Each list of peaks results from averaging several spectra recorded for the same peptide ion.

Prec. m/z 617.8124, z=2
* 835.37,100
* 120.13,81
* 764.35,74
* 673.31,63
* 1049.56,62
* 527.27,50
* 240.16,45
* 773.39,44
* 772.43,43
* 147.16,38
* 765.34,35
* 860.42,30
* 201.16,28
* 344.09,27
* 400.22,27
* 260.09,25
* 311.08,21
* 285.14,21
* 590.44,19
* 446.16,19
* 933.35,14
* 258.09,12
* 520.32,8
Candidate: ANVDAINNFTR (prob. 0.90)
Modifications: none
Formula: C52H83N17O18
Share of listed intensity explained: 49%
Order not fixed by the main ion series: A1-N2, I6-R11
Fragment matches:
764.35  y6
835.37  y7
1049.56  y9
285.14  b3
400.22  b4
258.09  y2-H2O
520.32  y4-NH3
933.35  y8-NH3
120.13  Imm-F
765.34  y6 iso1

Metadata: The analysed material came from Zea mays. These are HCD spectra. Fragment tolerance: 0.5 m/z.